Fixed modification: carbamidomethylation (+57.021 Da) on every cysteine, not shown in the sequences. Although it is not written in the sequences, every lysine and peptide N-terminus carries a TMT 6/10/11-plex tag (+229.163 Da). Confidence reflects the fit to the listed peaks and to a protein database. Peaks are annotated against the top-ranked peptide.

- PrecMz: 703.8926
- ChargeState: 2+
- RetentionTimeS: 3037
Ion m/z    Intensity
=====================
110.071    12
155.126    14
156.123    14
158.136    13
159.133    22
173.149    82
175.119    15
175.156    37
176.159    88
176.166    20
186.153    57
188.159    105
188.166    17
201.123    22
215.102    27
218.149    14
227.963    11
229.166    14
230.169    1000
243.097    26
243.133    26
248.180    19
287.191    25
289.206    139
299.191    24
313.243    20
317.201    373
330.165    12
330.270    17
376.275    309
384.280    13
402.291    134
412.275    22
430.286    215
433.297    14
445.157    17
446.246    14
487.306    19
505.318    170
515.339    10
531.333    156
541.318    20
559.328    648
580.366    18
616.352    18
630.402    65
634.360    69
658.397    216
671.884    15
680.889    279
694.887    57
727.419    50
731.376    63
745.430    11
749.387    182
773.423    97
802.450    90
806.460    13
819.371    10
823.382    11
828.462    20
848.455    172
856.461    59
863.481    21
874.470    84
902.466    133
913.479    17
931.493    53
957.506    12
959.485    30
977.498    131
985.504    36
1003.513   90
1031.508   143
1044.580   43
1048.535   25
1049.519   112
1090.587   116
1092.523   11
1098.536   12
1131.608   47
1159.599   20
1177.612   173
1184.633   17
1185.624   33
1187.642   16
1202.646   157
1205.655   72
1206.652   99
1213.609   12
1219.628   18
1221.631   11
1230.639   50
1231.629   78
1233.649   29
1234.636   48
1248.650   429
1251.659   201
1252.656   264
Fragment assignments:
376.275: y(1) +K
505.318: y(2) +E
634.360: y(3) +E
749.387: y(4) +S[+27.9949]
848.455: y(5) +V
977.498: y(6) +E
1090.587: y(7) +L
317.201: b(1) +S
430.286: b(2) +L
559.328: b(3) +E
658.397: b(4) +V
773.423: b(5) +S[+27.9949]
902.466: b(6) +E
1031.508: b(7) +E
487.306: y(2)-H2O
616.352: y(3)-H2O
731.376: y(4)-H2O
959.485: y(6)-H2O
412.275: b(2)-H2O
541.318: b(3)-H2O
289.206: a(1)
402.291: a(2)
531.333: a(3)
630.402: a(4)
745.430: a(5)
874.470: a(6)
1003.513: a(7)
694.887: parent-H2O++
215.102: VS[+27.9949] internal
243.133: LE internal
230.169: tag ion
Hits:
  SLEVS[+27.9949]EEK, probability 0.90
Formula: C55[13C]8H105N11[15N]2O22; Calculated monoisotopic mass: 1405.7706 Da; Backbone bonds with an ion: 7 of 7; Residues whose order the peaks leave open: none

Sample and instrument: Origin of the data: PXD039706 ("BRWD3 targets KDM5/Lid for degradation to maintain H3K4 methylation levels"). Sample species: Drosophila melanogaster. Recorded for this sample: material: embryos; time: 18-24 h after egg laying; extract: anti-HA immunoprecipitation; mixed conditions: BRWD3-HA IP and Oregon-R control IP, 3 replicates each. The digest was prepared with trypsin. MS2 spectra: HCD, acquired on Orbitrap Fusion.